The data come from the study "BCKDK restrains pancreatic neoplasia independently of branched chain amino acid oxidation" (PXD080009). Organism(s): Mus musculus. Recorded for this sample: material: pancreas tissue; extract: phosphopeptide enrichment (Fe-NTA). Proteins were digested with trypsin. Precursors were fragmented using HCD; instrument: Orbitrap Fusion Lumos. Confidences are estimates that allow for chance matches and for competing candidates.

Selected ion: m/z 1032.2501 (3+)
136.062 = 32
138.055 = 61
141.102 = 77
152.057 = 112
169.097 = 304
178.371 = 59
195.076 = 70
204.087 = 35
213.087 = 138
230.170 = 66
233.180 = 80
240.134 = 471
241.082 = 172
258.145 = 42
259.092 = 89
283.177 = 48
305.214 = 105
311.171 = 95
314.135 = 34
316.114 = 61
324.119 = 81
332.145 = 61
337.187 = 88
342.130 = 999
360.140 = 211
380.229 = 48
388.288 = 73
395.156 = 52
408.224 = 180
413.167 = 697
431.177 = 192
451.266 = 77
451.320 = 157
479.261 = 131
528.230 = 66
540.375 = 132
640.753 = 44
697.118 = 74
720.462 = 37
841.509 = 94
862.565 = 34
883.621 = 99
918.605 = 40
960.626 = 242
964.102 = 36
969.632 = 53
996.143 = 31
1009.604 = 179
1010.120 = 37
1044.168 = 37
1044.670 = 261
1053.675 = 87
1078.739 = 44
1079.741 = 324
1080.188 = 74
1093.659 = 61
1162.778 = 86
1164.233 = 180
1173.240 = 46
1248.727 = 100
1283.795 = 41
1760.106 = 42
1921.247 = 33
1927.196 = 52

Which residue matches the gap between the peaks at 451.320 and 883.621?
A residue mass of 432.302, that of lysine (K) with a TMTpro tag, matches the observed gap of 432.301.

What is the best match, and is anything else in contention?
  [+42.0106]-SETAPAAPAAPAPVEK[+304.2071]T[+79.9663]PVK[+304.2071]K[+304.2071] | 99%

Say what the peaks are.
141.102 internal AP-CO
169.097 internal AP
240.134 internal APA
241.082 b2-H2O+
259.092 b2+
305.214 tag ion
311.171 internal APAA
332.145 a3+
337.187 internal PAAP
342.130 b3-H2O+
360.140 b3+
408.224 internal PAAPA
413.167 b4-H2O+
431.177 b4+
451.320 y1+
479.261 internal PAAPAA
528.230 b5+
540.375 y4++
862.565 y7-H3PO4++
883.621 y2+
960.626 y9-H3PO4++
996.143 y10-H3PO4++
1044.670 y11-H3PO4++
1079.741 y4+
1080.188 y12-H3PO4++
1093.659 y11++
1162.778 y5-H3PO4+
1164.233 y14-H3PO4++
1283.795 y17-H3PO4++

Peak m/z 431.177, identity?
At m/z 431.177 the ion is b4+, which denotes the first 4 residues (SETA), charge 1+.